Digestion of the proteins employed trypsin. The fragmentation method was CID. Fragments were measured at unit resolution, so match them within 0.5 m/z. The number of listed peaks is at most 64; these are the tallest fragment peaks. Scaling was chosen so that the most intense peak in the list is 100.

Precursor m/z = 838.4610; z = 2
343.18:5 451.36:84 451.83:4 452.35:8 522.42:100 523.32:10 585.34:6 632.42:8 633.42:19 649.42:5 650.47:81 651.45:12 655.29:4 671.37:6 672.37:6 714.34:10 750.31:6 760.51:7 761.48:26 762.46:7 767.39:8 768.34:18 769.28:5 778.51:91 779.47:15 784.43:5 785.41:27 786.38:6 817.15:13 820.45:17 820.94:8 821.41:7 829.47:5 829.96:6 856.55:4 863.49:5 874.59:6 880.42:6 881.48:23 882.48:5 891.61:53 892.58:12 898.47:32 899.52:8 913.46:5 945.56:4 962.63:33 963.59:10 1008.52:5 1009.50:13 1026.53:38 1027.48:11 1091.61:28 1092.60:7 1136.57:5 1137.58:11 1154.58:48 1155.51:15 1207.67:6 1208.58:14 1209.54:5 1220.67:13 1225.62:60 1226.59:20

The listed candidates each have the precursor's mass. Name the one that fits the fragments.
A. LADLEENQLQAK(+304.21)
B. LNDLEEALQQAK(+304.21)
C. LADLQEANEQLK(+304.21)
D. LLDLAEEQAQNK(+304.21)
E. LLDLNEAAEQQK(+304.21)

(B)
Matching the b and y ions to the spectrum gives 11 for A, 16 for B, 4 for C, 5 for D and 3 for E.

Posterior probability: 99%
Ions assigned:
ion	m/z
y1	451.36
y2	522.42
y3	650.47
y4	778.51
y5	891.61
y6	962.63
y7	1091.61
y8	1220.67
b3	343.18
b5	585.34
b6	714.34
b7	785.41
b8	898.47
b9	1026.53
b10	1154.58
b11	1225.62
y3-H2O	632.42
y3-NH3	633.42
y4-H2O	760.51
y4-NH3	761.48
y5-NH3	874.59
y6-NH3	945.56
b7-H2O	767.39
b7-NH3	768.34
b8-H2O	880.42
b8-NH3	881.48
b9-H2O	1008.52
b9-NH3	1009.50
b10-H2O	1136.57
b10-NH3	1137.58
b11-H2O	1207.67
b11-NH3	1208.58
precursor-H2O²⁺	829.47
y2 isotope	523.32
y3 isotope	651.45
y4-NH3 isotope	762.46
b7-NH3 isotope	769.28
y4 isotope	779.47
b7 isotope	786.38
b8-NH3 isotope	882.48
y5 isotope	892.58
b8 isotope	899.52
y6 isotope	963.59
b9 isotope	1027.48
y7 isotope	1092.60
b10 isotope	1155.51
b11-NH3 isotope	1209.54
b11 isotope	1226.59